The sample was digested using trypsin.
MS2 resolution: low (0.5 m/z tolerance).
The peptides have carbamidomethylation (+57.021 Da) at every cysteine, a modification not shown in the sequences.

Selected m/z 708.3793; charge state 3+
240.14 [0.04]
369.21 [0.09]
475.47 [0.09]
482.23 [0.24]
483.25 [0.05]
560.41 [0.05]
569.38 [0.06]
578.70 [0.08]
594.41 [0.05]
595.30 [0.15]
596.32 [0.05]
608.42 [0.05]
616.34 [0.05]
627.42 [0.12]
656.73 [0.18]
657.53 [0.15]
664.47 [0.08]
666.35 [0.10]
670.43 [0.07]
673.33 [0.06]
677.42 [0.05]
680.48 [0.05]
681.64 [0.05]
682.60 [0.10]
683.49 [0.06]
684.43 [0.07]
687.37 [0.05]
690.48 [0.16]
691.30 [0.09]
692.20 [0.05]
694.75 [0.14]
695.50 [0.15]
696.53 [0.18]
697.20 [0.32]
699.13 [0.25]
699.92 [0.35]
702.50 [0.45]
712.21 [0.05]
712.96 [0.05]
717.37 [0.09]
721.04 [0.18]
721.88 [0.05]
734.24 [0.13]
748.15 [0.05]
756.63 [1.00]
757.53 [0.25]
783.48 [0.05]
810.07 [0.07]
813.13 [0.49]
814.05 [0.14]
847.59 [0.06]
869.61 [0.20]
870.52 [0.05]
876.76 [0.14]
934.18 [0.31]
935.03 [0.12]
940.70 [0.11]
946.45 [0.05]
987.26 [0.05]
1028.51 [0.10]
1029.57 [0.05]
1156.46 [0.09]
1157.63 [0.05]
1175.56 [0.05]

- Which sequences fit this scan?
  QQELLAQRPLGGDTEALQR [99%]

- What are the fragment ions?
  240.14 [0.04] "b2-NH3"
369.21 [0.09] "b3-NH3"
475.47 [0.09] "none"
482.23 [0.24] "b4-NH3"
483.25 [0.05] "b4-NH3 isotope"
560.41 [0.05] "none"
569.38 [0.06] "none"
578.70 [0.08] "none"
594.41 [0.05] "b5-H2O"
595.30 [0.15] "b5-NH3"
596.32 [0.05] "b5-NH3 isotope"
608.42 [0.05] "none"
616.34 [0.05] "y5"
627.42 [0.12] "none"
656.73 [0.18] "y12 2+"
657.53 [0.15] "none"
664.47 [0.08] "none"
666.35 [0.10] "b6-NH3"
670.43 [0.07] "none"
673.33 [0.06] "none"
677.42 [0.05] "none"
680.48 [0.05] "none"
681.64 [0.05] "none"
682.60 [0.10] "none"
683.49 [0.06] "none"
684.43 [0.07] "none"
687.37 [0.05] "none"
690.48 [0.16] "none"
691.30 [0.09] "none"
692.20 [0.05] "none"
694.75 [0.14] "none"
695.50 [0.15] "none"
696.53 [0.18] "none"
697.20 [0.32] "none"
699.13 [0.25] "none"
699.92 [0.35] "none"
702.50 [0.45] "parent-H2O 3+"
712.21 [0.05] "none"
712.96 [0.05] "none"
717.37 [0.09] "y6"
721.04 [0.18] "y13 2+"
721.88 [0.05] "none"
734.24 [0.13] "none"
748.15 [0.05] "none"
756.63 [1.00] "y14 2+"
757.53 [0.25] "none"
783.48 [0.05] "a7"
810.07 [0.07] "none"
813.13 [0.49] "y15 2+"
814.05 [0.14] "none"
847.59 [0.06] "none"
869.61 [0.20] "y16 2+"
870.52 [0.05] "none"
876.76 [0.14] "none"
934.18 [0.31] "y17 2+"
935.03 [0.12] "none"
940.70 [0.11] "none"
946.45 [0.05] "y9"
987.26 [0.05] "none"
1028.51 [0.10] "none"
1029.57 [0.05] "none"
1156.46 [0.09] "y11"
1157.63 [0.05] "y11 isotope"
1175.56 [0.05] "none"

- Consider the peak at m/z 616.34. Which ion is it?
  m/z 616.34 is due to y5, that is, the last 5 residues (EALQR), charge 1+.

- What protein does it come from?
  Dystrophin (A0A8W8JFQ6), residues 2903 to 2921 (other genes whose proteins hold it: 1).

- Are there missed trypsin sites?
  No missed cleavages.